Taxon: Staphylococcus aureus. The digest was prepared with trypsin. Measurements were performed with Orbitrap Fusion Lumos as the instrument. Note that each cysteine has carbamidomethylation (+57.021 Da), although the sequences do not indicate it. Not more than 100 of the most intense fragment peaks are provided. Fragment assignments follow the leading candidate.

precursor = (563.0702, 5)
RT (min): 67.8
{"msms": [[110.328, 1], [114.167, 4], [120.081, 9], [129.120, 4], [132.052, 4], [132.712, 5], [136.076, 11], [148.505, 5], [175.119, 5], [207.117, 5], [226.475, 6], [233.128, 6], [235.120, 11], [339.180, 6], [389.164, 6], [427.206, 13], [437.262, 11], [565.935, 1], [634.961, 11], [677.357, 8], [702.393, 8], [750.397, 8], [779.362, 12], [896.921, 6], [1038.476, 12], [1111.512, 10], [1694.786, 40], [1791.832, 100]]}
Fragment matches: 1791.832 = y14 | 1694.786 = y13 | 427.206 = y3 | 1038.476 = y8 | 779.362 = y12++ | 235.120 = int. PH | 136.076 = imm. Y | 120.081 = imm. F | 677.357 = y5 | 339.180 = y5++ | 175.119 = y1
Proposed peptide: LPYAFDALEPHFDKETMEIHHDR
Chance of being right: 90%
Modified residues: none
Molecular formula: C127H183N33O38S
Monoisotopic mass: 2810.3122 Da
Error: +0.8 ppm
Share of listed intensity explained: 70%
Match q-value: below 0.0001
Source protein: Superoxide dismutase [Mn/Fe] 1 (sodA, P0A0J1)
Measured neutral mass: 2810.315 Da
Order not fixed by the main ion series: L1-E9, F12-E15, T16-E18, I19-H20, H21-D22